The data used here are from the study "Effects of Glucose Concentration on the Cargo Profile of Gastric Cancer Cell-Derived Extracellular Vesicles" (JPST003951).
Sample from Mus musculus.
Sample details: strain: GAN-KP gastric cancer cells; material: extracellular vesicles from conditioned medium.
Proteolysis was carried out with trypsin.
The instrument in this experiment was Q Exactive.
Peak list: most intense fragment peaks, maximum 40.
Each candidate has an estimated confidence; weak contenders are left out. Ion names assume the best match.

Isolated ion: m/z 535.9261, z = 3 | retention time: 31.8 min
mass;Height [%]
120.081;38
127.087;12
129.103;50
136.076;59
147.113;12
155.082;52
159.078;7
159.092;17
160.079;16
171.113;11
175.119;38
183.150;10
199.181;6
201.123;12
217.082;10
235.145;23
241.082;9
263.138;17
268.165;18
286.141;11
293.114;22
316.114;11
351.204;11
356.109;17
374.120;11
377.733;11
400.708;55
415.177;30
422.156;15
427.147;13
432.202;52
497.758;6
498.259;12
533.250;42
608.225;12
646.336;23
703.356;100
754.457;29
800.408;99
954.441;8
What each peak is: 175.119 -> y1 +R, 432.202 -> y3 +PC(+57.02), 533.250 -> y4 +T, 646.336 -> y5 +L, 703.356 -> y6 +G, 800.408 -> y7 +P, 400.708 -> y7^2, 263.138 -> b2 +VY, 415.177 -> y3-NH3, 235.145 -> a2, 127.087 -> internal-PG-CO, 155.082 -> internal-PG, 171.113 -> internal-AV, 268.165 -> internal-AVP, 286.141 -> internal-DAV, 293.114 -> internal-YE, 316.114 -> internal-EDA, 356.109 -> internal-EED-H2O, 374.120 -> internal-EED, 422.156 -> internal-YEE, 136.076 -> imm. Y
What it could be:
  VYEEDAVPGLTPC(+57.02)R 99%
PTMs: carbamidomethylation on C13; Molecular formula: C69H108N18O24S; Mass error: +3.7 ppm; Matched intensity: 71%; Backbone bonds with an ion: 7 of 13; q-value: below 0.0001; Protein's organism: Mus musculus; Neutral mass: 1604.756 Da; Residues the ladder does not order: V1-Y2, E3-V7, P12-C13